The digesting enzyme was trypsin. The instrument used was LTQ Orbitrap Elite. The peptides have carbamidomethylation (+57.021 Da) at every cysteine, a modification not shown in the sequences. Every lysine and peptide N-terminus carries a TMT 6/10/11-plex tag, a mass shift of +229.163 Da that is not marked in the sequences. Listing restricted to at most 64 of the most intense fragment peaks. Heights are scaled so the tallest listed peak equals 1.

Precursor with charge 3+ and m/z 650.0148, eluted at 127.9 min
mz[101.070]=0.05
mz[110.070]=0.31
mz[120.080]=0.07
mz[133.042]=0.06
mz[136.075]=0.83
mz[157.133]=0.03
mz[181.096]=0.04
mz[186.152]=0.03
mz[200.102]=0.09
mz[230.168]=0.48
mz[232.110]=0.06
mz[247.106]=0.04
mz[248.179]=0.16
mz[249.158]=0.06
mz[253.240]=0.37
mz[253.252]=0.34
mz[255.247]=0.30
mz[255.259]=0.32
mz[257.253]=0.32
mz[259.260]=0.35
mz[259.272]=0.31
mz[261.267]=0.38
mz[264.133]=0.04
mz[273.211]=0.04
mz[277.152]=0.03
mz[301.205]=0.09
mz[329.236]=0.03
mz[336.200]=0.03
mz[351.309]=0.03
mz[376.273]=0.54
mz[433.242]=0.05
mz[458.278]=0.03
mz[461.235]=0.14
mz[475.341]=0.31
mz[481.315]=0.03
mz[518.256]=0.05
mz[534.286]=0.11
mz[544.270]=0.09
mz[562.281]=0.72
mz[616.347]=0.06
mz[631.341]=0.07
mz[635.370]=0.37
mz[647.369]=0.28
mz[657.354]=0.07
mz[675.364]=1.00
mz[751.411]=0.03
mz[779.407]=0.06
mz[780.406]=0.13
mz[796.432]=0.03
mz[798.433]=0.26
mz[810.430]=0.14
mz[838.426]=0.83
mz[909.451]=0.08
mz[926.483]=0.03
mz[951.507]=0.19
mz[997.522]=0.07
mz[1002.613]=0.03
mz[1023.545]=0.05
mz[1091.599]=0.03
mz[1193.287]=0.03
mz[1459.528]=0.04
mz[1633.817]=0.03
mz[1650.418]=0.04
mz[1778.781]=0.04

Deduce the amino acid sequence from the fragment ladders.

Charge 3+ and m/z 650.0148 put the neutral mass of the precursor at 1947.023 Da.

y ladder (C-terminus first), start = water + proton (19.018):
y1 376.273: +357.255 = K(+229.16)
y2 475.341: +99.068 = V
y3 635.370: +160.029 = C(+57.02)
y4 798.433: +163.063 = Y
y5 926.483: +128.050 = Q
y6 997.522: +71.039 = A
Interval from the last y ion to the full peptide (MH+): 950.51 = an open gap

The b ladder begins at 1.007 (a proton) and is read from the N-terminus:
b1 301.205: +300.198 = A with the terminal +229.16
b2 461.235: +160.030 = C(+57.02)
b3 562.281: +101.046 = T
b4 675.364: +113.083 = L/I
b5 838.426: +163.062 = Y
b6 951.507: +113.081 = L/I

Calculated mass 1947.036 Da; matched peptide ACTIYLAQYCVK. The masses do not tell L from I, so that choice is not read from the ladders.

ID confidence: 0.99
Assignments:
m/z 376.27: y1
m/z 475.34: y2
m/z 635.37: y3
m/z 798.43: y4
m/z 926.48: y5
m/z 997.52: y6
m/z 301.21: b1
m/z 461.24: b2
m/z 562.28: b3
m/z 675.36: b4
m/z 838.43: b5
m/z 951.51: b6
m/z 544.27: b3-H2O
m/z 657.35: b4-H2O
m/z 273.21: a1
m/z 433.24: a2
m/z 534.29: a3
m/z 647.37: a4
m/z 810.43: a5
m/z 200.10: int AQ
m/z 249.16: int IY-CO
m/z 277.15: int IY
m/z 101.07: Imm-Q
m/z 133.04: Imm-C(cam)
m/z 136.08: Imm-Y
m/z 230.17: intact tag